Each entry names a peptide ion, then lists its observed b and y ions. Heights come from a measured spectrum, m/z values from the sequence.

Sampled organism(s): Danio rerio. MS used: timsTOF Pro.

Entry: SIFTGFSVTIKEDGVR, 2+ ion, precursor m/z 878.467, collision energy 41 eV
331.209 -> I=91 [y3+]
446.236 -> I=37 [y4+]
506.261 -> I=50 [b5+]
575.278 -> I=17 [y5+]
703.373 -> I=57 [y6+]
816.457 -> I=46 [y7+]
917.505 -> I=69 [y8+]
1016.573 -> I=20 [y9+]
1103.605 -> I=19 [y10+]
1408.743 -> I=100 [y13+]

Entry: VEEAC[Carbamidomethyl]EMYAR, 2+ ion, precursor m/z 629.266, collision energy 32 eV
229.118 -> I=58 [b2+]
358.161 -> I=82 [b3+]
409.219 -> I=72 [y3+]
429.198 -> I=39 [b4+]
540.260 -> I=100 [y4+]
589.229 -> I=29 [b5+]
669.302 -> I=62 [y5+]
718.271 -> I=11 [b6+]
829.333 -> I=79 [y6+]
900.370 -> I=70 [y7+]
1012.375 -> I=10 [b8+]
1029.413 -> I=71 [y8+]
1158.455 -> I=11 [y9+]

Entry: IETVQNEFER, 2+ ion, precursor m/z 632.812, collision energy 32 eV
243.134 -> I=100 [b2+]
304.162 -> I=58 [y2+]
344.182 -> I=61 [b3+]
443.250 -> I=11 [b4+]
451.230 -> I=46 [y3+]
580.273 -> I=49 [y4+]
694.315 -> I=63 [y5+]
822.374 -> I=45 [y6+]
921.442 -> I=37 [y7+]
1022.490 -> I=73 [y8+]
1151.533 -> I=37 [y9+]

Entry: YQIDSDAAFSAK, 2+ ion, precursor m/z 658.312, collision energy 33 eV
218.150 -> I=17 [y2+]
292.129 -> I=67 [b2+]
305.182 -> I=79 [y3+]
405.213 -> I=39 [b3+]
452.250 -> I=25 [y4+]
520.240 -> I=22 [b4+]
523.287 -> I=24 [y5+]
594.325 -> I=43 [y6+]
607.272 -> I=24 [b5+]
709.352 -> I=15 [y7+]
722.299 -> I=12 [b6+]
793.336 -> I=12 [b7+]
796.384 -> I=100 [y8+]
911.411 -> I=11 [y9+]
1024.495 -> I=35 [y10+]

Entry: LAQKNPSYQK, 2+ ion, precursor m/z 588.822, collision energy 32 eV
275.171 -> I=42 [y2+]
313.187 -> I=23 [b3+]
438.235 -> I=22 [y3+]
441.282 -> I=21 [b4+]
525.267 -> I=100 [y4+]
555.325 -> I=51 [b5+]
622.320 -> I=64 [y5+]
652.378 -> I=4 [b6+]
736.362 -> I=37 [y6+]
739.410 -> I=38 [b7+]
864.457 -> I=33 [y7+]
902.473 -> I=7 [b8+]
992.516 -> I=16 [y8+]
1030.532 -> I=10 [b9+]
1063.553 -> I=5 [y9+]

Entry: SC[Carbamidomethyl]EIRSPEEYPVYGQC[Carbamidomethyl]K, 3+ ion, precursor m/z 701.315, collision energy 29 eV
307.143 -> I=8 [y2+]
367.169 -> I=60 [b6++]
377.113 -> I=47 [b3+]
426.208 -> I=100 [y7++]
480.216 -> I=42 [b8++]
490.197 -> I=15 [b4+]
492.223 -> I=34 [y4+]
507.739 -> I=41 [y8++]
544.737 -> I=44 [b9++]
626.269 -> I=18 [b10++]
646.298 -> I=23 [b5+]
655.287 -> I=67 [y5+]
674.796 -> I=64 [b11++]
685.308 -> I=6 [y11++]
724.330 -> I=26 [b12++]
733.330 -> I=45 [b6+]
754.355 -> I=46 [y6+]
805.861 -> I=6 [b13++]
806.875 -> I=27 [y13++]
834.372 -> I=18 [b14++]
851.408 -> I=73 [y7+]
863.417 -> I=32 [y14++]
927.938 -> I=53 [y15++]
959.425 -> I=14 [b8+]
1014.471 -> I=13 [y8+]
1088.468 -> I=23 [b9+]
1143.514 -> I=8 [y9+]
1251.531 -> I=17 [b10+]

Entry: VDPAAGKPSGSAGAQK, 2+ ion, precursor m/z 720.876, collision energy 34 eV
312.155 -> I=51 [b3+]
346.208 -> I=28 [y3+]
383.193 -> I=38 [b4+]
403.230 -> I=37 [y4+]
454.230 -> I=51 [b5+]
474.267 -> I=48 [y5+]
511.251 -> I=11 [b6+]
561.299 -> I=52 [y6+]
618.321 -> I=29 [y7+]
639.346 -> I=24 [b7+]
705.353 -> I=11 [y8+]
736.399 -> I=27 [b8+]
802.405 -> I=100 [y9+]
930.500 -> I=52 [y10+]
987.522 -> I=11 [y11+]
1058.559 -> I=46 [y12+]
1129.596 -> I=27 [y13+]
1226.649 -> I=10 [y14+]